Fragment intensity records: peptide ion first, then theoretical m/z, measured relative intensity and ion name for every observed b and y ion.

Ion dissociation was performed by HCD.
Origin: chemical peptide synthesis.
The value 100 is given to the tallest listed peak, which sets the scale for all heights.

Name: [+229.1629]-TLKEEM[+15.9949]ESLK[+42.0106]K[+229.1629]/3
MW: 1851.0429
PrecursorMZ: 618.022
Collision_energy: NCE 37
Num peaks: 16
273.6943 12 y2(2+)
286.7021 3 b3(2+)
330.2363 4 y3(2+)
351.2234 3 b4(2+)
376.2757 100 y1
415.7447 3 b5(2+)
489.2624 3 b6(2+)
546.3813 88 y2
572.3969 19 b3
659.4653 34 y3
701.4395 17 b4
746.4974 31 y4
830.4821 15 b5
875.5400 11 y5
977.5175 2 b6
1193.5922 2 b8

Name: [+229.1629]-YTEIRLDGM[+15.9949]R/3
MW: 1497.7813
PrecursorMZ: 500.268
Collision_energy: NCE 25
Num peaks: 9
175.1190 4 y1
379.1758 10 y3
438.7396 100 y7(2+)
446.7581 4 b5(2+)
560.8137 27 b7(2+)
589.3243 2 b8(2+)
607.2868 4 y5
623.3238 71 b3
662.8420 8 b9(2+)

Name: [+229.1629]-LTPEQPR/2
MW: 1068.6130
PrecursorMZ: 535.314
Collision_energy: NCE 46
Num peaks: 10
175.1190 46 y1
272.1717 52 y2
343.2543 56 b1
400.2303 28 y3
444.3019 100 b2
529.2729 4 y4
626.3256 30 y5
670.3973 47 b4
727.3734 18 y6
798.4559 10 b5

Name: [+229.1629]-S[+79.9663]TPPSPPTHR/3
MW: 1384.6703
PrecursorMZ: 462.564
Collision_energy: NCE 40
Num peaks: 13
175.1190 50 y1
255.6428 14 y4(2+)
304.1692 31 y5(2+)
312.1779 7 y2
397.1686 13 b1
413.2256 16 y3
498.2162 29 b2
510.2783 100 y4
595.2690 6 b3
607.3311 60 y5
694.3631 15 y6
779.3538 5 b5
791.4158 10 y7

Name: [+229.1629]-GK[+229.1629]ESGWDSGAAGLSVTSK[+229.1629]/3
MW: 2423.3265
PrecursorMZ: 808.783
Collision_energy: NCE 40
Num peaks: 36
287.1917 3 b1
322.7284 3 b2(2+)
376.2757 36 y1
387.2497 11 b3(2+)
430.7657 8 b4(2+)
459.2765 11 b5(2+)
463.3078 42 y2
552.3161 9 b6(2+)
564.3555 65 y3
609.8296 100 b7(2+)
644.4496 4 b2
653.3456 26 b8(2+)
663.4238 25 y4
681.8563 73 b9(2+)
717.3749 53 b10(2+)
750.4559 48 y5
752.8934 28 b11(2+)
773.4922 6 b3
781.4042 40 b12(2+)
837.9462 6 b13(2+)
860.5242 4 b4
863.5400 9 y6
881.4622 5 b14(2+)
917.5457 8 b5
920.5614 23 y7
991.5985 12 y8
1103.6250 4 b6
1119.6571 5 y10
1206.6891 8 y11
1218.6519 14 b7
1305.6840 3 b8
1321.7161 3 y12
1362.7054 5 b9
1433.7426 4 b10
1504.7797 2 b11
1561.8011 3 b12

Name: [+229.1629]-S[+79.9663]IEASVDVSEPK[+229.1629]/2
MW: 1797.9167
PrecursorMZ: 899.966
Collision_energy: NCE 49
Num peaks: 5
376.2757 56 y1
397.1686 21 b1
473.3285 100 y2
602.3711 9 y3
689.4031 8 y4

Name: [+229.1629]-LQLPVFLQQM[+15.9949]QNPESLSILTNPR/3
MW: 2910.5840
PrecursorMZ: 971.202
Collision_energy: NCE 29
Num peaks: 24
175.1190 10 y1
272.1717 35 y2
343.2543 22 b1
386.2146 18 y3
471.3128 14 b2
487.2623 20 y4
584.3969 46 b3
600.3464 34 y5
613.8406 6 y11(2+)
713.4304 19 y6
780.5181 50 b5
800.4625 38 y7
913.5466 17 y8
927.5865 57 b6
1000.5786 22 y9
1040.6705 47 b7
1129.6212 8 y10
1168.7291 41 b8
1226.6740 100 y11
1296.7877 18 b9
1340.7168 24 y12
1443.8231 10 b10
1468.7754 13 y13
1685.9247 12 b12

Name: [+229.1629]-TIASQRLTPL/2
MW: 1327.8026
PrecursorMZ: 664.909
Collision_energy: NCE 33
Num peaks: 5
229.1547 100 y2
331.2179 50 b1
443.7690 50 b6(2+)
550.8349 75 b8(2+)
998.5993 25 y9

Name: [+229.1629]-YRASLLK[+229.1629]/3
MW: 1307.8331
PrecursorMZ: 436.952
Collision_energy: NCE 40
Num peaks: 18
245.1835 1 y2(2+)
275.1710 19 b2(2+)
310.6895 6 b3(2+)
354.2055 9 b4(2+)
376.2757 100 y1
393.2336 15 b1
410.7476 6 b5(2+)
458.8107 3 y6(2+)
467.2896 7 b6(2+)
489.3598 65 y2
549.3347 3 b2
602.4438 12 y3
620.3718 1 b3
689.4759 9 y4
707.4038 4 b4
760.5130 10 y5
820.4879 7 b5
933.5719 5 b6

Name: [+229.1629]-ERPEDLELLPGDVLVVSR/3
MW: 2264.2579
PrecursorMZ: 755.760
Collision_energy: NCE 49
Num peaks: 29
175.1190 36 y1
258.1606 8 b2(2+)
262.1510 11 y2
306.6870 3 b3(2+)
359.2128 18 b1
361.2194 12 y3
371.2083 21 b4(2+)
428.7217 100 b5(2+)
460.2878 10 y4
471.2744 4 y9(2+)
485.2638 13 b6(2+)
515.3139 14 b2
549.7851 38 b7(2+)
573.3719 11 y5
606.3271 9 b8(2+)
612.3667 1 b3
662.8691 3 b9(2+)
672.4403 31 y6
741.4092 9 b4
787.4672 5 y7
797.4197 3 b12(2+)
844.4887 13 y8
856.4362 52 b5
941.5414 23 y9
969.5203 9 b6
1098.5629 28 b7
1211.6470 4 b8
1296.7522 8 y12
1324.7310 2 b9

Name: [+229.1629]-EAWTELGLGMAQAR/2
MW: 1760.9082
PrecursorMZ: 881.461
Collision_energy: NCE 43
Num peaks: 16
175.1190 58 y1
246.1561 10 y2
359.2128 100 b1
430.2499 57 b2
445.2518 7 y4
616.3292 25 b3
633.3137 9 y6
717.3769 17 b4
803.4193 16 y8
846.4195 45 b5
916.5033 15 y9
1016.5250 25 b7
1045.5459 6 y10
1146.5936 12 y11
1186.6306 6 b9
1403.7100 16 y13